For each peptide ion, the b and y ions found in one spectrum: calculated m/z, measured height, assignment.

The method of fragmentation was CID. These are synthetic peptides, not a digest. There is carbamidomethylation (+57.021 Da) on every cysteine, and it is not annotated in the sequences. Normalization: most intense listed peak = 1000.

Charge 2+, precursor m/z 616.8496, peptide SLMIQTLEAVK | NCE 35
201.123=130 (b2)
246.181=50 (y2)
317.218=120 (y3)
332.164=330 (b3)
394.729=20 (y7 2+)
445.248=260 (b4)
446.261=390 (y4)
451.271=30 (y8 2+)
516.792=620 (y9 2+)
559.345=170 (y5)
573.307=160 (b5)
660.393=390 (y6)
674.354=60 (b6)
787.438=120 (b7)
788.451=1000 (y7)
901.535=640 (y8)
916.481=170 (b8)
987.518=80 (b9)
1032.576=560 (y9)
1086.586=970 (b10)

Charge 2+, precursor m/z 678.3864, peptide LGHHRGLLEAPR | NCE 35
272.172=80 (y2)
308.172=70 (b3)
343.209=570 (y3)
386.222=20 (b7 2+)
442.764=30 (b8 2+)
445.231=50 (b4)
456.275=20 (y8 2+)
472.251=50 (y4)
507.286=150 (b9 2+)
524.804=170 (y9 2+)
542.804=130 (b10 2+)
585.336=150 (y5)
591.331=30 (b11 2+)
593.334=120 (y10 2+)
601.332=150 (b5)
621.844=40 (y11 2+)
658.353=40 (b6)
698.420=40 (y6)
755.441=470 (y7)
771.437=60 (b7)
884.521=110 (b8)
911.542=30 (y8)
1013.564=1000 (b9)
1048.601=20 (y9)
1084.601=330 (b10)
1181.654=70 (b11)

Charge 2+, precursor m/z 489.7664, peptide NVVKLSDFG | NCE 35
214.119=310 (b2)
223.108=40 (y2)
313.187=100 (b3)
338.135=40 (y3)
378.716=10 (b7 2+)
383.211=60 (y7 2+)
425.167=20 (y4)
432.745=30 (y8 2+)
441.282=20 (b4)
452.250=170 (b8 2+)
538.251=30 (y5)
554.366=20 (b5)
641.398=70 (b6)
666.346=160 (y6)
756.425=110 (b7)
765.414=1000 (y7)

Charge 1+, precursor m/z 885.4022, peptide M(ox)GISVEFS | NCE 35
318.148=236 (b3)
382.161=34 (y3)
405.180=67 (b4)
481.229=56 (y4)
504.249=281 (b5)
568.261=180 (y5)
633.291=944 (b6)
681.345=90 (y6)
738.367=90 (y7)
780.360=1000 (b7)

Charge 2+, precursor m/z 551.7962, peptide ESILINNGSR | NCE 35
175.119=70 (y1)
217.082=30 (b2)
262.151=60 (y2)
319.172=170 (y3)
330.166=160 (b3)
387.217=140 (y7 2+)
433.215=250 (y4)
443.250=440 (b4)
487.275=50 (y9 2+)
547.258=800 (y5)
660.342=1000 (y6)
670.377=30 (b6)
773.426=540 (y7)
784.420=30 (b7)
841.441=20 (b8)
886.510=50 (y8)
928.473=10 (b9)